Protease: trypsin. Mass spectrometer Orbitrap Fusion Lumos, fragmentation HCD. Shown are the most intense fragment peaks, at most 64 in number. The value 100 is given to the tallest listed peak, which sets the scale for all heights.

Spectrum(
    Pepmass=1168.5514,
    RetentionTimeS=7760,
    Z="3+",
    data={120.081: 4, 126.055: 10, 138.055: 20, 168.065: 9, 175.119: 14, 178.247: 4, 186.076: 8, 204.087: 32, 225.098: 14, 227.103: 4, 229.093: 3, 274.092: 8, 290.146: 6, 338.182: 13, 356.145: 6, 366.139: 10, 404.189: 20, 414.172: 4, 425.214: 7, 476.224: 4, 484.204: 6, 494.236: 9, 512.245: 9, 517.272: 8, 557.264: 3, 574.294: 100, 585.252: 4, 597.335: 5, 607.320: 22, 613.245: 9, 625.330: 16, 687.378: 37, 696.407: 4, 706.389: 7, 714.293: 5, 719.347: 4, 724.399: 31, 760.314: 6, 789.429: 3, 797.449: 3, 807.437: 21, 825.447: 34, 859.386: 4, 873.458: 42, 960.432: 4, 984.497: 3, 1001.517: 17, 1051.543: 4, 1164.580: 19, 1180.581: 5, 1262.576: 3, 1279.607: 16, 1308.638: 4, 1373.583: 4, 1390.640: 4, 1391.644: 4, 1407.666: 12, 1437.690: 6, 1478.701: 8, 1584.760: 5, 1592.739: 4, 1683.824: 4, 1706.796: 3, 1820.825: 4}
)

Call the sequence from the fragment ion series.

Precursor at m/z 1168.5514 and 3+, hence neutral mass 3502.632 Da.

Take water plus a proton (19.018) as the start and read the y series from the C-terminus:
y1 175.119: +156.101 = R
y2 290.146: +115.027 = D
y3 404.189: +114.043 = N
y4 517.272: +113.083 = L/I
y5 574.294: +57.022 = G
y6 687.378: +113.084 = L/I
y7 873.458: +186.080 = W
y8 1001.517: +128.059 = Q
y9 1164.580: +163.063 = Y
y10 1279.607: +115.027 = D
y11 1407.666: +128.059 = Q
y12 1478.701: +71.035 = A
y13 1592.739: +114.038 = N
y14 1706.796: +114.057 = N
y15 1820.825: +114.029 = N
Last y -> MH+ (whole peptide): 1682.81 = a stretch of undetermined residues

b ions, from the N-terminus, starting at a proton (1.007):
b2 225.098: +224.091 = a gap that fits H + S (order open)
b3 338.182: +113.084 = L/I
b4 425.214: +87.032 = S
b5 512.245: +87.031 = S
b6 625.330: +113.085 = L/I
b7 724.399: +99.069 = V
b8 825.447: +101.048 = T
b10 1051.543: +226.096 = a gap that fits E + P (order open)
b11 1180.581: +129.038 = E
b12 1308.638: +128.057 = Q
b13 1437.690: +129.052 = E
b14 1584.760: +147.070 = F
b15 1683.824: +99.064 = V

Result: <gap 224.091>LSSLVT<gap 226.096>EQEFVNNNAQDYQWLGLNDR, incomplete where a mass is shown. Each L may be isoleucine.

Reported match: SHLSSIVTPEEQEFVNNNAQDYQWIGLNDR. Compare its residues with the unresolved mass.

224.091: SH, 224.091 by calculation
226.096: PE, 226.095 by calculation
Whole peptide: calculated 3502.639 Da, measured 3502.632.

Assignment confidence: 99%
Peaks accounted for: {"F immonium": 120.081, "y1": 175.119, "b2": 225.098, "PE internal": 227.103, "NN internal": 229.093, "y2": 290.146, "b3": 338.182, "PEE internal": 356.145, "y3": 404.189, "NNNA internal": 414.172, "b4": 425.214, "PEEQ internal": 484.204, "b5-H2O": 494.236, "b5": 512.245, "y4": 517.272, "y5-NH3": 557.264, "y5": 574.294, "a6": 597.335, "b6-H2O": 607.320, "PEEQE internal": 613.245, "b6": 625.330, "y6": 687.378, "a7": 696.407, "b7-H2O": 706.389, "b13^2": 719.347, "b7": 724.399, "PEEQEF internal": 760.314, "a8": 797.449, "b8-H2O": 807.437, "b8": 825.447, "y7": 873.458, "y8-NH3": 984.497, "y8": 1001.517, "b10": 1051.543, "y9": 1164.580, "b11": 1180.581, "y10-NH3": 1262.576, "y10": 1279.607, "b12": 1308.638, "y23^2": 1390.640, "y11": 1407.666, "b13": 1437.690, "y12": 1478.701, "b14": 1584.760, "y13": 1592.739, "b15": 1683.824, "y14": 1706.796, "y15": 1820.825}